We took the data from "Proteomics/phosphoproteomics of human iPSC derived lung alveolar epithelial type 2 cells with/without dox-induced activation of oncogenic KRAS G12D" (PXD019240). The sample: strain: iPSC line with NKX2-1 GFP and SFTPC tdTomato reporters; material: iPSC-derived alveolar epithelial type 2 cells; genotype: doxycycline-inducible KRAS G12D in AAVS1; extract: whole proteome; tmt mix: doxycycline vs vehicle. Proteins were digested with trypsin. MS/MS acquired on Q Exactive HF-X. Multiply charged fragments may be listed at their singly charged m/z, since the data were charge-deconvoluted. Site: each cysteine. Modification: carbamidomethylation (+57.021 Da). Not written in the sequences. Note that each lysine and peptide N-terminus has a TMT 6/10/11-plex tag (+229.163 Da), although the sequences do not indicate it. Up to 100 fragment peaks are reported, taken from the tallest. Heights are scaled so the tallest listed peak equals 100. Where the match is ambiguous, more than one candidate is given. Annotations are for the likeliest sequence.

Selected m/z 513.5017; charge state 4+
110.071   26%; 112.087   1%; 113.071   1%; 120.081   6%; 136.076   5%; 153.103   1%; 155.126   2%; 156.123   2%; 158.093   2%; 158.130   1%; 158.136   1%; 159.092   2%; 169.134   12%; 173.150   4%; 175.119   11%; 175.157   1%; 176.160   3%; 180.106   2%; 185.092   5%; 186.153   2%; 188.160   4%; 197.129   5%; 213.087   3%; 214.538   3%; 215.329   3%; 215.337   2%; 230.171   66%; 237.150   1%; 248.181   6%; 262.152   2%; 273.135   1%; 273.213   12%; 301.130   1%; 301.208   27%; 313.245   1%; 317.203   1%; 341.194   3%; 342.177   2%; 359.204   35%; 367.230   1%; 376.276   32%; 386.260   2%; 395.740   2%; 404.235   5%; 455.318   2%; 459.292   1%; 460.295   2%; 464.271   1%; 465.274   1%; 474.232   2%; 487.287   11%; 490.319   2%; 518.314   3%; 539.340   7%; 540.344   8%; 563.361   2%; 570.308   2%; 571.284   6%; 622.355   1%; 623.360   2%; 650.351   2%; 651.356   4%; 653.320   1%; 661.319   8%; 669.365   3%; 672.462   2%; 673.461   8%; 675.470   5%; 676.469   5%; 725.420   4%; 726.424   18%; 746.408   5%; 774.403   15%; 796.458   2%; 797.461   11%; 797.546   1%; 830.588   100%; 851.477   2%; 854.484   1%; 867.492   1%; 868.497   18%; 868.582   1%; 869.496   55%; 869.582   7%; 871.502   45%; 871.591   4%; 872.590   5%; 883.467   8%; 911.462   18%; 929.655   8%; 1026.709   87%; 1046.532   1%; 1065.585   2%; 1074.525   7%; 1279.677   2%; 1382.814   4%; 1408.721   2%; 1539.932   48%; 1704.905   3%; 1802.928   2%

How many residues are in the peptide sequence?
A total of 16 residues.

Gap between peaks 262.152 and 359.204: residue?
A residue mass of 97.053, that of proline (P), matches the observed gap of 97.052.

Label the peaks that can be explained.
175.119,y1 +R
262.152,y2 +S
359.204,y3 +P
180.106,y3^2
474.232,y4 +D
571.284,y5 +P
317.203,b1 +S
404.235,b2 +S
661.319,b4 +PC
774.403,b5 +I
911.462,b6 +H
1074.525,b7 +Y
158.093,y1-NH3
341.194,y3-H2O
342.177,y3-NH3
746.408,a5
883.467,a6
1046.532,a7
110.071,Imm-H
112.087,Imm-R-NH3
120.081,Imm-F
136.076,Imm-Y
230.171,intact tag

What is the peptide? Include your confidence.
SSPCIHYFTGTPDPSR (prob. 99%)

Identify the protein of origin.
Secernin-1 (SCRN1, Q12765), residues 287 to 302.

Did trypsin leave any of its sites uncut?
No missed sites.

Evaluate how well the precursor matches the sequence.
The calculated m/z equals 513.5018; accordingly, the error equals -0.2 ppm.